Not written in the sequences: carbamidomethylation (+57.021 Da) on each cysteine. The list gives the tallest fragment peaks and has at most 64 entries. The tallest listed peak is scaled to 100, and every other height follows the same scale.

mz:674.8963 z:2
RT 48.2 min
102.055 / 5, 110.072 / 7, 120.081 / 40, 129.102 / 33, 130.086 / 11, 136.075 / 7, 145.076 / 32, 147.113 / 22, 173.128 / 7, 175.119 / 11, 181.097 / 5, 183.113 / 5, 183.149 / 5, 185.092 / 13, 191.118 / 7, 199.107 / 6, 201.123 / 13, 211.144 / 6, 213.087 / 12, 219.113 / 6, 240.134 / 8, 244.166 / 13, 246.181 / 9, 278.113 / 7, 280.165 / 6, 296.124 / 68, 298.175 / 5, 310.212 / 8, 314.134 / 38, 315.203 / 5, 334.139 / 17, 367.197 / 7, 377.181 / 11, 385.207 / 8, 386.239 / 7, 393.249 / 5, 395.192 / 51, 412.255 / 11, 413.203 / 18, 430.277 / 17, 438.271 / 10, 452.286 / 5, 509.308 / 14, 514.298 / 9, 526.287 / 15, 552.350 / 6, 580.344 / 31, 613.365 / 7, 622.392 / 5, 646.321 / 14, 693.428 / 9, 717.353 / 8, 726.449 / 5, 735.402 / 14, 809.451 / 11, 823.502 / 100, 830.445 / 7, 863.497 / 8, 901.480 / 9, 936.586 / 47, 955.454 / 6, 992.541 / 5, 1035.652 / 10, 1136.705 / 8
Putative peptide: DPTVLPLVQAAPK
Posterior probability: 99%
Lower-ranked matches: none in contention
Modifications: none
Mass error: +1.4 ppm
Matched intensity: 68%
Backbone bonds with an ion: 11 of 12
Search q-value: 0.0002
Protein match: Nascent polypeptide-associated complex subunit alpha, muscle-specific form (NACA, E9PAV3)
Protein's organism: Homo sapiens
Ions assigned: y1-H2O+ (129.102), y1-NH3+ (130.086), y1+ (147.113), int. TV-CO (173.128), int. PT-H2O (181.097), int. TV-H2O (183.113), int. LP-CO (183.149), a2+ (185.092), int. PT (199.107), int. TV (201.123), int. LP (211.144), b2+ (213.087), int. AAP (240.134), y2+ (244.166), b3-H2O+ (296.124), y3-NH3+ (298.175), int. VLP (310.212), b3+ (314.134), y3+ (315.203), a4+ (385.207), y4+ (386.239), b4-H2O+ (395.192), y8++ (412.255), b4+ (413.203), int. PLVQ (438.271), int. PLVQA (509.308), y5+ (514.298), b5+ (526.287), int. PLVQAA (580.344), y6+ (613.365), y7+ (726.449), y8+ (823.502), y9+ (936.586), y10+ (1035.652), y11+ (1136.705)

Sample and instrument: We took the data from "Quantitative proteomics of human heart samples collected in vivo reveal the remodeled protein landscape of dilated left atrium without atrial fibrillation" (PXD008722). Sampled organism(s): Homo sapiens. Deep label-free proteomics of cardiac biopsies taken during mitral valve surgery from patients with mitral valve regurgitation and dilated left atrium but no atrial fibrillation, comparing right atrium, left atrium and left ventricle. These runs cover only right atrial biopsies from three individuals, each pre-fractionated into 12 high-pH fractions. Cleaved with trypsin. These are HCD spectra acquired on Q Exactive.